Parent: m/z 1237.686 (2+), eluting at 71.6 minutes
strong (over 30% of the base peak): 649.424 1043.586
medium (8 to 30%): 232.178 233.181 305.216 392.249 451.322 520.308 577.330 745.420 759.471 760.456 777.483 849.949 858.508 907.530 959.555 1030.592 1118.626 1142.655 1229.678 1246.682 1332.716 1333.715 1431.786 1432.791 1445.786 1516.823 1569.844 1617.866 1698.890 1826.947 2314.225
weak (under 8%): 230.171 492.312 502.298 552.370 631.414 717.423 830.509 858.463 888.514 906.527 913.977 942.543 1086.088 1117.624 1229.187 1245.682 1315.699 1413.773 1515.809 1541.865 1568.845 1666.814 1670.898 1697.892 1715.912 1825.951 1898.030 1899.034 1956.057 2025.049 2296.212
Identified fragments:
451.322 y1 +K(+304.21)
552.370 y2 +T
649.424 y3 +P
777.483 y4 +Q
906.527 y5 +E
1043.586 y6 +H
1142.655 y7 +V
1229.678 y8 +S
1515.809 y11 +ASQ
1898.030 y15
392.249 b1 +(+304.21)-S
520.308 b2 +Q
577.330 b3 +G
745.420 b5 +PA
858.508 b6 +L
959.555 b7 +T
1030.592 b8 +A
1117.624 b9 +S
1245.682 b10 +Q
1332.716 b11 +S
1431.786 b12 +V
1568.845 b13 +H
1697.892 b14 +E
1825.951 b15 +Q
631.414 y3-H2O
759.471 y4-H2O
760.456 y4-NH3
888.514 y5-H2O
502.298 b2-H2O
1315.699 b11-NH3
1413.773 b12-H2O
492.312 a2
717.423 a5
830.509 a6
305.216 tag ion
1333.715 b11 isotope
1432.791 b12 isotope
1569.844 b13 isotope
1899.034 y15 isotope
First choice: (+304.21)-SQGPALTASQSVHEQPTK(+304.21) - 99%
Modified residues: a TMTpro tag on the N-terminus and a TMTpro tag on K18 | Matched intensity: 70% | Bonds covered: 16 of 17 | From protein: Traf2 and NCK-interacting protein kinase (Tnik, P83510) | Taxon: Mus musculus | Residues whose order the peaks leave open: P4-A5

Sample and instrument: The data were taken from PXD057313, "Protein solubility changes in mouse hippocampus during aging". Species sampled: Mus musculus. Recorded for this sample: run type: fraction series; material: hippocampus; fraction: 40. Enzyme: trypsin. For these measurements the instrument was Orbitrap Exploris 480 and fragmentation was done by HCD.